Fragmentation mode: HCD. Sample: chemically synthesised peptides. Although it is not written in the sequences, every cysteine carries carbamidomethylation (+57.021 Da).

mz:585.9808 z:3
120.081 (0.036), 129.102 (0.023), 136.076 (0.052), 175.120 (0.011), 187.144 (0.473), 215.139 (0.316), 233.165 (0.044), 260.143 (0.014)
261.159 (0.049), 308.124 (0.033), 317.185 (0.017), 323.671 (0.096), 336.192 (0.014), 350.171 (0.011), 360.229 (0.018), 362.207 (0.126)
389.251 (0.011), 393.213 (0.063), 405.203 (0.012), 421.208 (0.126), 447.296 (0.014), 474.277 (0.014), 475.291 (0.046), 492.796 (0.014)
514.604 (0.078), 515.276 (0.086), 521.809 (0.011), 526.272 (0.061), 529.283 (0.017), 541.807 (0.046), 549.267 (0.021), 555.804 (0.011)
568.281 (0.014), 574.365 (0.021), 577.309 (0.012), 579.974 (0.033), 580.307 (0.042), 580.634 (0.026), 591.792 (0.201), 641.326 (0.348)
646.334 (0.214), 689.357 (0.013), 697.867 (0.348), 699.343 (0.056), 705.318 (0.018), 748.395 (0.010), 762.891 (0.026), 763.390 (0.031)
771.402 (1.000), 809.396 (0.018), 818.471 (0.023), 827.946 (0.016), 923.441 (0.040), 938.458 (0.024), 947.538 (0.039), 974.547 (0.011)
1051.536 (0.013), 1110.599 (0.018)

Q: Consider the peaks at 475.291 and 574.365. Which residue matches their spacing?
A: Gap 99.074: valine (V), residue mass 99.068.

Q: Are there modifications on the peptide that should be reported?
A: Nope.

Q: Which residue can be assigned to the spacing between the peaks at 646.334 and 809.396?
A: A residue mass of 163.063, that of tyrosine (Y), matches the observed gap of 163.062.

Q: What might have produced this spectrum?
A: TLFLVMKNYPCTLR - 0.99

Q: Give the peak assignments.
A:
immonium F: 120.081
immonium Y: 136.076
y1: 175.120
a2: 187.144
b2: 215.139
LF-28 internal: 233.165
MK internal: 260.143
LF internal: 261.159
y5^2+: 323.671
FLV internal: 360.229
b3: 362.207
y3: 389.251
y6^2+: 405.203
a4: 447.296
b8^2+: 474.277
b4: 475.291
y12^3+: 514.604
y8^2+: 526.272
b9^2+: 555.804
b5: 574.365
p-18^3+: 579.974
p-17^3+: 580.307
y9^2+: 591.792
y10^2+: 641.326
y5: 646.334
y11-17^2+: 689.357
y11^2+: 697.867
y12-17^2+: 762.891
y12-17^2+ M+1: 763.390
y12^2+: 771.402
y6: 809.396
y13^2+: 827.946
y7: 923.441
b8: 947.538
y8: 1051.536
b9: 1110.599